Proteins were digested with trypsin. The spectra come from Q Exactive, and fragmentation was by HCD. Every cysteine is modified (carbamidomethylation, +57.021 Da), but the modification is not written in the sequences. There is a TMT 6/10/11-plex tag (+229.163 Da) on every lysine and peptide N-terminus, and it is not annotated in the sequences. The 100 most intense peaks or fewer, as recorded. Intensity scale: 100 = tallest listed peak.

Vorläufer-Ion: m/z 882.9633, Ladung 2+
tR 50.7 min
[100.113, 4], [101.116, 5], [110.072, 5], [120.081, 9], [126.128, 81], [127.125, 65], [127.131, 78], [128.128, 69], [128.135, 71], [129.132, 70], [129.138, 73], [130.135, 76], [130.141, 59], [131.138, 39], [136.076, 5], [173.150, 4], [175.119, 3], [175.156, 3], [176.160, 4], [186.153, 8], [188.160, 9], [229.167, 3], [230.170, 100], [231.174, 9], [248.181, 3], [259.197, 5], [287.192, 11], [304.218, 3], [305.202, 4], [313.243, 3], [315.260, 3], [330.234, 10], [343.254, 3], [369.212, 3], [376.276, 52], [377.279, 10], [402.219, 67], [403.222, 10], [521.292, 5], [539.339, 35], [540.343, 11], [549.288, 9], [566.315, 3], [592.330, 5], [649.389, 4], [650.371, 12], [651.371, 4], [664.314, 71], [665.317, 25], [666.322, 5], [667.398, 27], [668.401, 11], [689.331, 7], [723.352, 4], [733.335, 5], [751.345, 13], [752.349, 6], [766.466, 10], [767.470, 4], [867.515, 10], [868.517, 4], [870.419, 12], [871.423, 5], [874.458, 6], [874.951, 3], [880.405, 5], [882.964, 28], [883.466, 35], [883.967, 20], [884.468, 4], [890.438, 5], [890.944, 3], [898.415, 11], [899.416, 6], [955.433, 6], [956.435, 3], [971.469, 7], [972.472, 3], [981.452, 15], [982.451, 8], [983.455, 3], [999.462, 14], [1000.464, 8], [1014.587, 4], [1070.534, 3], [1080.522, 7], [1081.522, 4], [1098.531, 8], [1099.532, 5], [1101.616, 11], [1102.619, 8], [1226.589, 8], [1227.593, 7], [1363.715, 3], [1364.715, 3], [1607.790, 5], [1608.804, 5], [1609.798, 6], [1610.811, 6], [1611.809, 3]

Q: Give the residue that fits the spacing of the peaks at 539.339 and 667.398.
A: Taking the difference yields 128.059, in agreement with glutamine (Q), residue mass 128.059.

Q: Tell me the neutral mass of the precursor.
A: It comes to 1763.912 Da, via (m/z − 1.00728) × 2.

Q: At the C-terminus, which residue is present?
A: K (lysine).

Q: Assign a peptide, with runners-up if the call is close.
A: GDFDSFTVQYK (0.99)

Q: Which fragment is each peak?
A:
120.081: immonium F
126.128: reporter ion
127.125: reporter ion
127.131: reporter ion
128.128: reporter ion
128.135: reporter ion
129.132: reporter ion
129.138: reporter ion
130.135: reporter ion
130.141: reporter ion
131.138: reporter ion
136.076: immonium Y
230.170: whole tag
231.174: whole tag iso1
259.197: a1
287.192: b1
376.276: y1
377.279: y1 iso1
402.219: b2
403.222: b2 iso1
521.292: a3
539.339: y2
540.343: y2 iso1
549.288: b3
649.389: y3-H2O
650.371: y3-NH3
651.371: y3-NH3 iso1
664.314: b4
665.317: b4 iso1
666.322: b4 iso2
667.398: y3
668.401: y3 iso1
723.352: a5
733.335: b5-H2O
751.345: b5
752.349: b5 iso1
766.466: y4
767.470: y4 iso1
867.515: y5
868.517: y5 iso1
870.419: a6
871.423: a6 iso1
874.458: precursor-NH3(2+)
880.405: b6-H2O
882.964: precursor(2+)
883.466: precursor(2+) iso1
883.967: precursor(2+) iso2
884.468: precursor(2+) iso3
898.415: b6
899.416: b6 iso1
971.469: a7
972.472: a7 iso1
981.452: b7-H2O
982.451: b7-H2O iso1
983.455: b7-H2O iso2
999.462: b7
1000.464: b7 iso1
1014.587: y6
1070.534: a8
1080.522: b8-H2O
1081.522: b8-H2O iso1
1098.531: b8
1099.532: b8 iso1
1101.616: y7
1102.619: y7 iso1
1226.589: b9
1227.593: b9 iso1
1363.715: y9
1364.715: y9 iso1

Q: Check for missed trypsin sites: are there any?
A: No, none.

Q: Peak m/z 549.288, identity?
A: m/z 549.288 is labelled b3, which refers to the first 3 residues (GDF), charge 1+.